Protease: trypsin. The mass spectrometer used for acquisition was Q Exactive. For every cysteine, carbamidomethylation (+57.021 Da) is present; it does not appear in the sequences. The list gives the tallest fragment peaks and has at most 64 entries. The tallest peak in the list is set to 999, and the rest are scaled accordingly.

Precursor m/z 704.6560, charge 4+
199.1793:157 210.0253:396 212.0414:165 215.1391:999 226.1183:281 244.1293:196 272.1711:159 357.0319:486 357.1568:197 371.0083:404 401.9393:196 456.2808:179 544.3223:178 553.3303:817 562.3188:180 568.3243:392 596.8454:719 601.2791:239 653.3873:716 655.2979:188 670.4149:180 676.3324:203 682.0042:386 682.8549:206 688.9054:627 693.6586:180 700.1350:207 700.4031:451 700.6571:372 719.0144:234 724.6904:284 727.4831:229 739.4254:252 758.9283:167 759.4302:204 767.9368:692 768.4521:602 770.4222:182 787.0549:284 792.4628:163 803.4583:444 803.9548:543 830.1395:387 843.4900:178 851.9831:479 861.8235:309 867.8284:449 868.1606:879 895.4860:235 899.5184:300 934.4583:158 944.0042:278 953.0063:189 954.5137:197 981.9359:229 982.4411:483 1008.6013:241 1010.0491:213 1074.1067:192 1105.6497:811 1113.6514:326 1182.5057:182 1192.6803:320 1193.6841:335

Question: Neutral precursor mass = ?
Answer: Neutral mass: 2814.595 Da; formula: (m/z − 1.00728) × 4.

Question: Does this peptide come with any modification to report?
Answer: None.

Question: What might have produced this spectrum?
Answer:
- TILDKVKLDSPAGTALSPSGHTKLLPR - near certain

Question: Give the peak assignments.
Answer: 215.1391 -> b2, 226.1183 -> int. PAG, 244.1293 -> int. DK, 272.1711 -> y2, 456.2808 -> int. LDKV, 544.3223 -> y10-18^2, 553.3303 -> y10^2, 568.3243 -> y17^3, 596.8454 -> y11^2, 653.3873 -> y12^2, 670.4149 -> b6, 688.9054 -> y13^2, 700.4031 -> precursor-17^4, 700.6571 -> precursor-17^4+i, 727.4831 -> y6, 739.4254 -> y14^2, 758.9283 -> y15-18^2, 759.4302 -> y15-17^2, 767.9368 -> y15^2, 803.4583 -> y16^2, 803.9548 -> b16-17^2, 830.1395 -> y24^3, 851.9831 -> y17^2, 867.8284 -> y25^3, 868.1606 -> y25^3+i, 944.0042 -> y19-18^2, 953.0063 -> y19^2, 1008.6013 -> y9, 1105.6497 -> y10, 1113.6514 -> b10, 1192.6803 -> y11, 1193.6841 -> b11-17

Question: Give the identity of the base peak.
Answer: The m/z 215.1391 peak is b2, meaning the first 2 residues (TI), charge 1+.